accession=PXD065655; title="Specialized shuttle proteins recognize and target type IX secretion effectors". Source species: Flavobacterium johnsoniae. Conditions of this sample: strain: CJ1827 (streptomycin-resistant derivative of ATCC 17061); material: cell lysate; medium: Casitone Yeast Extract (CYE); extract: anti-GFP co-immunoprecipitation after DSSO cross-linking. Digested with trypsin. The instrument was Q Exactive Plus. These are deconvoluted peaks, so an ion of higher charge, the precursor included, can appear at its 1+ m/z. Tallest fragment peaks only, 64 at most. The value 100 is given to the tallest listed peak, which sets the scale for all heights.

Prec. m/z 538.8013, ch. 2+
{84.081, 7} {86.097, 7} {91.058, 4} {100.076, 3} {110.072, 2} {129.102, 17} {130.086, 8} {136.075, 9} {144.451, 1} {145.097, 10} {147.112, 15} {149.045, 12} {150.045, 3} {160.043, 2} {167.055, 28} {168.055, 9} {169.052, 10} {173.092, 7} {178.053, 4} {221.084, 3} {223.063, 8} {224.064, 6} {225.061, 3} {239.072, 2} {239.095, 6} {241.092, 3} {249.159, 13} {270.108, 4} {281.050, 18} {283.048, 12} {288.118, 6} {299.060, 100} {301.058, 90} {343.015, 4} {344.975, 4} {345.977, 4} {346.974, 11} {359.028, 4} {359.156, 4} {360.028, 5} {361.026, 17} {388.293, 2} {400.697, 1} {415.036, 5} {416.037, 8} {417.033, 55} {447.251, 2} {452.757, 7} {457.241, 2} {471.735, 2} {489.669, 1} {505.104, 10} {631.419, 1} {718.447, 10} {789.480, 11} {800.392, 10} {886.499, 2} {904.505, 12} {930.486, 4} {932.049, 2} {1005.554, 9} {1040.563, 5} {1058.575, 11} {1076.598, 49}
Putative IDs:
  ATDASKDKIK 99%
Modifications: none
Chemical formula: C45H81N13O17
Monoisotopic mass: 1075.5873 Da
Mass error: +0.7 ppm
Share of listed intensity explained: 27%
Backbone bonds with an ion: 6 of 9
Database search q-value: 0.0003
Protein match: Predicted metalloprotease, contains C-terminal PDZ domain (SAMN05444388_105107, A0A1M5NS18)
Position in protein: 602-611
Taxon: Flavobacterium johnsoniae
Neutral mass: 1075.588 Da
Order taken from the database: S5-D7, K8-I9
Ion assignments:
mz,ion
1076.60,precursor
129.10,y1-H2O
147.11,y1
904.51,y8
789.48,y7
718.45,y6
145.10,a2
1005.55,y9
130.09,y1-NH3
84.08,imm. K-NH3
86.10,imm. L/I
452.76,y8++
173.09,b2
288.12,b3
270.11,b3-H2O
930.49,b9
359.16,b4
388.29,y3
886.50,y8-H2O